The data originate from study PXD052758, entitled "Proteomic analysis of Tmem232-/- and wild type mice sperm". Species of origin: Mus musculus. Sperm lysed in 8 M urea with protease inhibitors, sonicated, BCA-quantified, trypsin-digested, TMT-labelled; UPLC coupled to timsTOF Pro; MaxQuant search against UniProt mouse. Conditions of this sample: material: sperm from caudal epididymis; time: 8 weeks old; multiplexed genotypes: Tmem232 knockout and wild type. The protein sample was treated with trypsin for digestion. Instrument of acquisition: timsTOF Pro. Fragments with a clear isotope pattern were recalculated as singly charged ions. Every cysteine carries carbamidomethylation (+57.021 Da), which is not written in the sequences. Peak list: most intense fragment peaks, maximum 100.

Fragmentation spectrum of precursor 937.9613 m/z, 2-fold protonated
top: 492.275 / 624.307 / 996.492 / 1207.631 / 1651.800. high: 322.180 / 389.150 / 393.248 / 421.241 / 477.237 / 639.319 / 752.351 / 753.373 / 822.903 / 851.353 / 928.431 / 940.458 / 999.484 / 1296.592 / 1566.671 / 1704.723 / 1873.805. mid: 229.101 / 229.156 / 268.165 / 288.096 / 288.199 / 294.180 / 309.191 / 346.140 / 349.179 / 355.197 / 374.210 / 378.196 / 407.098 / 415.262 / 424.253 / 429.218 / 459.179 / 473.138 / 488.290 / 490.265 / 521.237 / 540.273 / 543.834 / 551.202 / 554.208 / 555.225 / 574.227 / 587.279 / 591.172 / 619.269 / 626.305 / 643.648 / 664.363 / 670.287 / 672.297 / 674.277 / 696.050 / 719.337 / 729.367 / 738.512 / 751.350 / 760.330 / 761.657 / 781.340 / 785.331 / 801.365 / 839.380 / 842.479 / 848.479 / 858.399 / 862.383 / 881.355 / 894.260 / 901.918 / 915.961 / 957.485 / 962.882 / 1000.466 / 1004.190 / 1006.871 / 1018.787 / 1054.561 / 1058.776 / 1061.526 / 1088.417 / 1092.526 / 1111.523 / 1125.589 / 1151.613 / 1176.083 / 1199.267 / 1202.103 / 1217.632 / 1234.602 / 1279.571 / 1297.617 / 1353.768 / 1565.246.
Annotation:
- 349.179: y3 +SSR
- 477.237: y4 +Q
- 624.307: y5 +F
- 996.492: y8 +PFQ
- 1111.523: y9 +D
- 1296.592: y11 +GQ
- 322.180: b3 +(pyro)-QLP
- 421.241: b4 +V
- 492.275: b5 +A
- 1279.571: y11-NH3
- 719.337: y13-NH3 2+
- 862.383: b9-NH3
- 294.180: a3
- 393.248: a4
- 268.165: int PVA
- 355.197: int PVAS
- 540.273: int PVASGQ
Candidate peptides:
1) (pyro)-QLPVASGQDPFQFQSSR, confident
Formula: C83H123N23O27
Error: +6.5 ppm
Share of listed intensity explained: 31%
Protein: Lamin tail domain-containing protein 2 (Lmntd2, Q0VET5)
Observed mass: 1873.908 Da
Stretches of unproven order: Q1-P3, G7-Q8, P10-Q12, S15-R17